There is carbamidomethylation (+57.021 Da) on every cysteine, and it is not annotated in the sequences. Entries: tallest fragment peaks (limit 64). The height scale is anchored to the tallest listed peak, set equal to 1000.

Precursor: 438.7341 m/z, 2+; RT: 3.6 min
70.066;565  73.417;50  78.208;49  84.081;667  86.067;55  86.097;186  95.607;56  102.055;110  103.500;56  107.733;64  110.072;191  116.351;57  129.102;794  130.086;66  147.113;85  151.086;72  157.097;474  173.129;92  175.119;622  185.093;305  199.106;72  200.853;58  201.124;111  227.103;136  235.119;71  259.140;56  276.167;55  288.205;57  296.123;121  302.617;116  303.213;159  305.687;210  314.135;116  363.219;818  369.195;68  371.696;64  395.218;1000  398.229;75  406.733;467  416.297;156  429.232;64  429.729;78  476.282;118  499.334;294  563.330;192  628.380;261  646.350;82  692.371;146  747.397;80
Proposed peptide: SPEM(ox)LKR
Estimated probability: 0.99
Modifications: oxidation on M4; Formula: C36H65N11O12S; Theoretical neutral mass: 875.4535 Da; Matched intensity: 70%; Bonds covered: 6 of 6; Source protein: Nephrocystin 3-like N-terminal domain-containing protein (ASPBRDRAFT_162737, A0A1L9U5M6); Taxon: Aspergillus brasiliensis; Order taken from the database: none
Matched peaks:
70.066 → imm. P
84.081 → imm. K-NH3
86.097 → imm. L/I
102.055 → imm. E
157.097 → a2
175.119 → y1
185.093 → b2
199.106 → internal PE-CO
227.103 → internal PE
296.123 → b3-H2O
303.213 → y2
314.135 → b3
363.219 → y6-CH4SO²⁺
395.218 → y6²⁺
406.733 → prec-CH4SO²⁺
416.297 → y3
429.729 → prec-H2O²⁺
499.334 → y4-CH4SO
563.330 → y4
628.380 → y5-CH4SO
692.371 → y5

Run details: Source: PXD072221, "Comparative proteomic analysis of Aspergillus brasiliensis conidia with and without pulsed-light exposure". The sample was prepared from Aspergillus brasiliensis CBS 101740. Sample conditions: strain: CBS 101740; material: conidia; treatment: untreated control; dose: 0 J/cm2. Cleavage enzyme: trypsin. Source instrument: Q Exactive HF.